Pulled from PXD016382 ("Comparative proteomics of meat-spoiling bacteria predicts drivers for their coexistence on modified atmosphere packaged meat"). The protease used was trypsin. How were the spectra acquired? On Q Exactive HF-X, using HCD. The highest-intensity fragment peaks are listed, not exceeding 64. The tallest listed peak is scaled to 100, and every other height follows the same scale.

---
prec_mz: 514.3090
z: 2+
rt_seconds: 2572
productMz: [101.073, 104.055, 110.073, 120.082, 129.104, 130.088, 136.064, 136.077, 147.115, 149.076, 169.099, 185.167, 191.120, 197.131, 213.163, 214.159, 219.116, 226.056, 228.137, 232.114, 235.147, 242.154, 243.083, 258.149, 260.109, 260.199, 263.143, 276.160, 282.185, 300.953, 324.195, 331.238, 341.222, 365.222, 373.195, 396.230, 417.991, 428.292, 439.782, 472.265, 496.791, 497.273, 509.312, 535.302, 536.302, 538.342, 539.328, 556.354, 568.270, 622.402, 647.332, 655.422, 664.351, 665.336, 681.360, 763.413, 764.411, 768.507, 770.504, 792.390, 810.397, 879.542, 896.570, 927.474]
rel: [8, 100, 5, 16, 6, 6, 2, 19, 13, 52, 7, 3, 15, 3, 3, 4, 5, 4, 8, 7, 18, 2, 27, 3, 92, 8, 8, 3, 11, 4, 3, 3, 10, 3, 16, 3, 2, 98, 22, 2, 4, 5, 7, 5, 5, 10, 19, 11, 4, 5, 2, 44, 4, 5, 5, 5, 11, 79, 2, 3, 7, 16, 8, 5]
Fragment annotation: y1+ +K at 147.12, y2+ +L at 260.20, y3+ +A at 331.24, y4+ +P at 428.29, y5+ +Q at 556.35, y6+ +V at 655.42, y7+ +I at 768.51, y8+ +Q at 896.57, b2+ +MQ at 260.11, b3+ +I at 373.20, b4+ +V at 472.27, y1-H2O+ at 129.10, y1-NH3+ at 130.09, y5-NH3+ at 539.33, y8-NH3+ at 879.54, b2-NH3+ at 243.08, a2+ at 232.11, internal PA at 169.10, internal IV-CO at 185.17, internal IV at 213.16, internal QI-CO at 214.16, internal VQ at 228.14, internal QI at 242.15, internal PAL at 282.19, internal QIV at 341.22, internal VQPA at 396.23, Q immonium at 101.07, M immonium at 104.06
Sequence: MQIVQPALK [high, 99%]
Modified residues: none
Formula: C46H82N12O12S
Theoretical neutral mass: 1026.5896 Da
Measured neutral mass: 1026.603 Da
Order not shown by the fragments: none